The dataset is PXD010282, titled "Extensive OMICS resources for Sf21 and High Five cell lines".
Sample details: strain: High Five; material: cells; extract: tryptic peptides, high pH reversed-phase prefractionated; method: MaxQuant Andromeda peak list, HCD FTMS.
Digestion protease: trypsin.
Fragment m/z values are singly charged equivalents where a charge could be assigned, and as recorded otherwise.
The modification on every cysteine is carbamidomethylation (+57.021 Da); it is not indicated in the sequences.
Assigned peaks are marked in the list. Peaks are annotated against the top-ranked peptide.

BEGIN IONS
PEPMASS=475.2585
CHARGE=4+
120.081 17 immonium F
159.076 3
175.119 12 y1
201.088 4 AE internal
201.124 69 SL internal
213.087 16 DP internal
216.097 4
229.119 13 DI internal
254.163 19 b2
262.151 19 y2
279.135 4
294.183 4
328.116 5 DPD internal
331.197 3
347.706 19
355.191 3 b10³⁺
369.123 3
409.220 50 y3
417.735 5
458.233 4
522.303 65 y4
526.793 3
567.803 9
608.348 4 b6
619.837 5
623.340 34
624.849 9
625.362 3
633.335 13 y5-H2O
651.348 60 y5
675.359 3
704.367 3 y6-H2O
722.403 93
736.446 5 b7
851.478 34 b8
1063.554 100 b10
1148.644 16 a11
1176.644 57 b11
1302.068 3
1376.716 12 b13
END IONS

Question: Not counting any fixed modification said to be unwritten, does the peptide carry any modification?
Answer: No, nothing to report.

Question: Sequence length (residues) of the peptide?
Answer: 17 residues long.

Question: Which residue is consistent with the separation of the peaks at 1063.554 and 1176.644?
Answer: The gap amounts to 113.090; the matching residue is leucine or isoleucine (L/I) at residue mass 113.084.

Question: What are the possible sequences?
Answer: PRPGSLKDPDIAELFSR
Match confidence: near certain

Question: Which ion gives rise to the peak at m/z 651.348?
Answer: The peak at m/z 651.348 is the ion y5, which here means the last 5 residues (ELFSR), charge 1+.